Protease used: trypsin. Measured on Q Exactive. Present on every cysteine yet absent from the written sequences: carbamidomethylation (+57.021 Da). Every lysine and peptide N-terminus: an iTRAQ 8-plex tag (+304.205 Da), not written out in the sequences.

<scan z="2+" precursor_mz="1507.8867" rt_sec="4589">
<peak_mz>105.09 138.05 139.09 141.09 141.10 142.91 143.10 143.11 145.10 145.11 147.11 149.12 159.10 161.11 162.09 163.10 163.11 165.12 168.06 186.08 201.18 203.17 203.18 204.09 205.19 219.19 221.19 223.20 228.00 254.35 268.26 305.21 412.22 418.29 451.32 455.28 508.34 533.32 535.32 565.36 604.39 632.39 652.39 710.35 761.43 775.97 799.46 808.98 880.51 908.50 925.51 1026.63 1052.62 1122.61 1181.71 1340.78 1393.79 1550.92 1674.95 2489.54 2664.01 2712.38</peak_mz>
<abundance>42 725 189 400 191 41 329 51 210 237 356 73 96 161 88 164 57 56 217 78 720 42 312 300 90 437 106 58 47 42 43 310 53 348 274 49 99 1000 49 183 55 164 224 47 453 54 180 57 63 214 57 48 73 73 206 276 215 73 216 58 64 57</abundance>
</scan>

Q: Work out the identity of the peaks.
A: 451.32 = y1, 508.34 = y2, 565.36 = y3, 652.39 = y4, 799.46 = y5, 1181.71 = y9, 1393.79 = y11, 1674.95 = y14, 418.29 = b1, 533.32 = b2, 632.39 = b3, 761.43 = b4, 908.50 = b5, 1340.78 = b6, 1550.92 = b8, 604.39 = a3, 880.51 = a5, 305.21 = whole tag

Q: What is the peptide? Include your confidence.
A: LDVEFKPLAPDGVLLFSGGK 99%